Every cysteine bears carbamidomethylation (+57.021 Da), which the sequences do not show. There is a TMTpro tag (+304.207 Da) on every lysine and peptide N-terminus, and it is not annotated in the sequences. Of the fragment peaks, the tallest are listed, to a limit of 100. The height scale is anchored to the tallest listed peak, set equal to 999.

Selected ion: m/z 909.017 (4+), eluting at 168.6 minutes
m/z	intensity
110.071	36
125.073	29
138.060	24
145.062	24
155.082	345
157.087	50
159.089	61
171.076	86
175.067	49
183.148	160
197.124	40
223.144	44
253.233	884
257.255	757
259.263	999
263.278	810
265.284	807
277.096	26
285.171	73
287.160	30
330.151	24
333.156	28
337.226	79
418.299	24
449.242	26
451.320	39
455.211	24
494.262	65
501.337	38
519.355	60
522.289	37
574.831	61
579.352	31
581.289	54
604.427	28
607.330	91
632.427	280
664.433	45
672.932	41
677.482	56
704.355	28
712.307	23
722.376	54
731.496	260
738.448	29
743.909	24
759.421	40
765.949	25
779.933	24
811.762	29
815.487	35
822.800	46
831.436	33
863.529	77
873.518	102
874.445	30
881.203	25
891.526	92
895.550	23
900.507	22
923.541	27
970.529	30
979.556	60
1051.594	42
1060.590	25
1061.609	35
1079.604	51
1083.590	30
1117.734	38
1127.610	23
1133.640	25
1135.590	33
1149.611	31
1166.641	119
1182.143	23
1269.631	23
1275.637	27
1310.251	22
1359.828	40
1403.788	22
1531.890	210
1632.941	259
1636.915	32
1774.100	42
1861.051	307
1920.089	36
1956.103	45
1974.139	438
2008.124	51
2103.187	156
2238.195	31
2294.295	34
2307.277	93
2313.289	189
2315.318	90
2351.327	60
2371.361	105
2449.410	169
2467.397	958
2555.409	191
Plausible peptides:
1. LTLVCSTSPGPLELDLTGDLESFKK (99%)
Mods: only the fixed ones
Formula: C144[13C]21H273N31[15N]6O50S
Matched intensity: 35%
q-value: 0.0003
Protein match: Rho GDP-dissociation inhibitor 1 (Arhgdia, G3GXB0)
Location: 75-99
Species: Cricetulus griseus
Neutral mass: 3632.039 Da
Explained peaks: 451.32: y1, 1117.73: y4, 1359.83: y6, 1531.89: y8, 1632.94: y9, 873.52: y10^2, 1861.05: y11, 1974.14: y12, 2103.19: y13, 2313.29: y15, 2467.40: y17, 418.30: b1, 519.36: b2, 632.43: b3, 731.50: b4, 891.53: b5, 1079.60: b7, 1166.64: b8, 1956.10: y12-H2O, 2449.41: y17-H2O, 501.34: b2-H2O, 1061.61: b7-H2O, 604.43: a3, 863.53: a5, 494.26: internal PGPLE

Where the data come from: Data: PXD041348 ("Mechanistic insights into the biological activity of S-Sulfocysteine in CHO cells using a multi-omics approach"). The material is from Cricetulus griseus. Sample details: run type: fraction series; strain: CHO-K1 GS; material: cells; extract: tryptic peptides, high pH reversed-phase fraction; fraction: fraction 1. Proteins were proteolysed with trypsin. Note that the instrument was timsTOF Pro.